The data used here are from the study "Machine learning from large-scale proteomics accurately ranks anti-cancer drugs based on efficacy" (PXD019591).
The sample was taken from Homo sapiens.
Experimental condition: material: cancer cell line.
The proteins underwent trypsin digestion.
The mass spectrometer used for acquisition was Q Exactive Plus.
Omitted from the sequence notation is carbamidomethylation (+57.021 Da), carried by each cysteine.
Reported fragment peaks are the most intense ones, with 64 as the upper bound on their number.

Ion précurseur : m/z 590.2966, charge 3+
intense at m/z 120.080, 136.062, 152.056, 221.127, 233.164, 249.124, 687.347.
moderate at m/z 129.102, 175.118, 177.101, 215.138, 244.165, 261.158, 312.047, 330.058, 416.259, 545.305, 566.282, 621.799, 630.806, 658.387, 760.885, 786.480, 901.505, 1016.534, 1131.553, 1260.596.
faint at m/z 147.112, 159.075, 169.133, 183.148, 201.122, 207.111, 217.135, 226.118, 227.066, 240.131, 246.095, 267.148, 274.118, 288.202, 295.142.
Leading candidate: TFFLEDDDKLEQIR
Est. probability: 99%
PTMs: none
Chemical formula: C79H121N19O27
Calculated mass: 1767.8679 Da
Error: +0.0 ppm
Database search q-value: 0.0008
From protein: Tryptophan--tRNA ligase, cytoplasmic (WARS1, P23381)
Residues: 404-417
Taxon: Homo sapiens
Termini: one end was not made by the enzyme
Order taken from the database: T1-F2
Peak labels: {"Imm-F": 120.080, "y1": 175.118, "a2": 221.127, "int. FL-28": 233.164, "b2": 249.124, "int. FL": 261.158, "int. FF-28": 267.148, "y2": 288.202, "int. FF": 295.142, "y3": 416.259, "y4": 545.305, "y9(2+)": 566.282, "y10-18(2+)": 621.799, "y10(2+)": 630.806, "y5": 658.387, "y11(2+)": 687.347, "y12(2+)": 760.885, "y6": 786.480, "y7": 901.505, "y8": 1016.534, "y9": 1131.553, "y10": 1260.596}